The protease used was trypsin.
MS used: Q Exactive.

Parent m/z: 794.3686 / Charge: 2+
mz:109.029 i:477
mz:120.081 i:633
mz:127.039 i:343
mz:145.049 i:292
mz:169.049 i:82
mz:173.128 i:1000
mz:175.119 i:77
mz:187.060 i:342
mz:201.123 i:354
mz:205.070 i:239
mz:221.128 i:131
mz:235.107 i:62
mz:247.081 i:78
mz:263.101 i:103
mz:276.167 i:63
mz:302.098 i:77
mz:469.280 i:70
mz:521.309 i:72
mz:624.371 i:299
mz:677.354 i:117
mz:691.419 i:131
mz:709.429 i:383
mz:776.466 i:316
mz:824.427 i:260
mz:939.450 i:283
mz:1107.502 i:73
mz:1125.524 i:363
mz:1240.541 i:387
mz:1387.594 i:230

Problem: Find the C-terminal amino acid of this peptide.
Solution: R = arginine.

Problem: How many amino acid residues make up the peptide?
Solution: It contains 14 residues.

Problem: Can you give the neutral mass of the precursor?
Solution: 1586.723 Da [(m/z − 1.00728) × 2].

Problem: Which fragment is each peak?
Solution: {"y1 +R": 175.119, "y2 +T": 276.167, "y6": 677.354, "y7 +F": 824.427, "y8 +D": 939.450, "y10 +GE": 1125.524, "y11 +D": 1240.541, "y12 +F": 1387.594, "b2 +SL": 201.123, "y10-H2O": 1107.502, "a2": 173.128, "internal FD-CO": 235.107, "internal FD": 263.101, "internal DGE": 302.098, "imm(F)": 120.081}

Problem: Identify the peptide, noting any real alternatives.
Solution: SLFDGEDFNSSITR [0.99]

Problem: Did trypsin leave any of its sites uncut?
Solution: No missed cleavages.

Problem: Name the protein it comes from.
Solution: non-chaperonin molecular chaperone ATPase (AFUA_8G03930, Q4WCM2, Aspergillus fumigatus), residues 290 to 303.